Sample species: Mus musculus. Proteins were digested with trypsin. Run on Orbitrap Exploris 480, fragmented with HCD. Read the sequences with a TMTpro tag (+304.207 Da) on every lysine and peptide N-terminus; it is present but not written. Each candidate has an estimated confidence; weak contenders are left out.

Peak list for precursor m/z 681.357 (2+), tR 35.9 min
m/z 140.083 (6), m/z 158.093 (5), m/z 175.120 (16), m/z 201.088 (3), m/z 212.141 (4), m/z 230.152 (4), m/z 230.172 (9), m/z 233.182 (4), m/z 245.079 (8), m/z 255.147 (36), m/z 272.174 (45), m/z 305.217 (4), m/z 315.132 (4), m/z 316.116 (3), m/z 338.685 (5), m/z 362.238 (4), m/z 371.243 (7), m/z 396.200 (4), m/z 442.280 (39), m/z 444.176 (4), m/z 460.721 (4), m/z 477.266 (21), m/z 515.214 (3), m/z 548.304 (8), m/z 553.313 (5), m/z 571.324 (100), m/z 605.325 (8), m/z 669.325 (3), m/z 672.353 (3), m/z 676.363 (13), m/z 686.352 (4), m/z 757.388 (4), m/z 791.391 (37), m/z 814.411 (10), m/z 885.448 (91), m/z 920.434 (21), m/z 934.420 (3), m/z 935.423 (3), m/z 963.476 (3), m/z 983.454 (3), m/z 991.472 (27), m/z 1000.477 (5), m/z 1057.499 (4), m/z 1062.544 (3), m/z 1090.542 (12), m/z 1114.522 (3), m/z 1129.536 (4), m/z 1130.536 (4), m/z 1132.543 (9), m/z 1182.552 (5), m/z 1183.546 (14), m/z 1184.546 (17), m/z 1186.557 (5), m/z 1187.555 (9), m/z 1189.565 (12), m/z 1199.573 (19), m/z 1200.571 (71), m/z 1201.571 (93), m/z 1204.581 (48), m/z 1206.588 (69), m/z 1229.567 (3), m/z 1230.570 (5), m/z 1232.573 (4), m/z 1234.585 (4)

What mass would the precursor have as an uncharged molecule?
That works out to 1360.699 Da: (m/z − 1.00728) × 2.

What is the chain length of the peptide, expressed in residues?
11 residues in total.

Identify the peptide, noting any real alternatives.
GDAGADEAVPR 99%

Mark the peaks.
m/z 571.324: y5
m/z 885.448: y9
m/z 272.174: y2
m/z 442.280: y4
m/z 791.391: b6
m/z 255.147: y2-NH3
m/z 991.472: b8
m/z 477.266: b2
m/z 920.434: b7
m/z 175.120: y1
m/z 676.363: b5
m/z 1090.542: b9
m/z 814.411: y8
m/z 245.079: internal-DE
m/z 548.304: b3
m/z 605.325: b4
m/z 371.243: y3
m/z 158.093: y1-NH3
m/z 1000.477: y10
m/z 553.313: y5-H2O
m/z 686.352: y6
m/z 757.388: y7
m/z 362.238: b1
m/z 305.217: cleaved tag
m/z 315.132: internal-DAGA
m/z 963.476: a8
m/z 669.325: y6-NH3
m/z 1062.544: a9
m/z 983.454: y10-NH3
m/z 672.353: prec-H2O(2+)
m/z 316.116: internal-ADE
m/z 201.088: internal-EA

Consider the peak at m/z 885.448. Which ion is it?
m/z 885.448 is due to y9, that is, the last 9 residues (AGADEAVPR), charge 1+.

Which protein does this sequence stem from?
DOMON domain-containing protein FRRS1L (Frrs1l, B1AXV0), residues 48 to 58.

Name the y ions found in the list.
y1, y2, y3, y4, y5, y6, y7, y8, y9 and y10.

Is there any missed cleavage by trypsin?
None.